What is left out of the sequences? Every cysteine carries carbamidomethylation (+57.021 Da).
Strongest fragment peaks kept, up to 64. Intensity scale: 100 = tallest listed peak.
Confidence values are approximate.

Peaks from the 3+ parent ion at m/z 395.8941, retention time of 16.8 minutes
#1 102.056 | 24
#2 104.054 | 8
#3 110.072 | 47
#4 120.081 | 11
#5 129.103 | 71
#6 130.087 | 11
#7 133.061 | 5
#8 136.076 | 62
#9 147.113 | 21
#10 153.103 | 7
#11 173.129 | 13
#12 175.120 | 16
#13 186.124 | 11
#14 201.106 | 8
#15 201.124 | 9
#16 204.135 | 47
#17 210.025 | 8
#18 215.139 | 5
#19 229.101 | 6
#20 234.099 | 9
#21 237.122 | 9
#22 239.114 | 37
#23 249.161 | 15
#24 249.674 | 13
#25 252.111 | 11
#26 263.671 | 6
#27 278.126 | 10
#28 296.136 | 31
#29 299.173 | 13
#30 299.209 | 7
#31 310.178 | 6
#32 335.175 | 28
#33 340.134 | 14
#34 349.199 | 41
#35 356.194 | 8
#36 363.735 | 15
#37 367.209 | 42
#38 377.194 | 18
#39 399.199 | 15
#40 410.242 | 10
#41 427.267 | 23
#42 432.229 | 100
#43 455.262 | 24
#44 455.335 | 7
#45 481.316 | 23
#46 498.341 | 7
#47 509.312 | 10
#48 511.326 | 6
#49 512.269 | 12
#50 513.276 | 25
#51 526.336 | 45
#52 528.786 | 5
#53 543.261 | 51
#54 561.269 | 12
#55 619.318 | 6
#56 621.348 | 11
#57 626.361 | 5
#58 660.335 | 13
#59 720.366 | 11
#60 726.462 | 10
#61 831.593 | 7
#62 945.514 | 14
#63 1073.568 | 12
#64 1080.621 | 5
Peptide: VKAQVVEPMGK, confident
Monoisotopic mass: 1184.6587 Da
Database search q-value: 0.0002
Precursor neutral mass: 1184.660 Da
Peaks accounted for: 102.056 [imm. E], 104.054 [imm. M], 129.103 [y1-H2O], 130.087 [y1-NH3], 147.113 [y1], 186.124 [y2-H2O], 204.135 [y2], 263.671 [b5++], 299.173 [int. AQV], 299.209 [b3], 335.175 [y3], 410.242 [b4-NH3], 427.267 [b4], 432.229 [y4], 498.341 [a5], 509.312 [b5-NH3], 526.336 [b5], 543.261 [y5-H2O], 561.269 [y5], 660.335 [y6]

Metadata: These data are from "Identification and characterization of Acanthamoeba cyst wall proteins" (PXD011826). The biological source of the sample is Acanthamoeba castellanii str. Neff. Sample details: strain: Neff; material: purified mature cyst walls. Proteolysis was carried out with trypsin.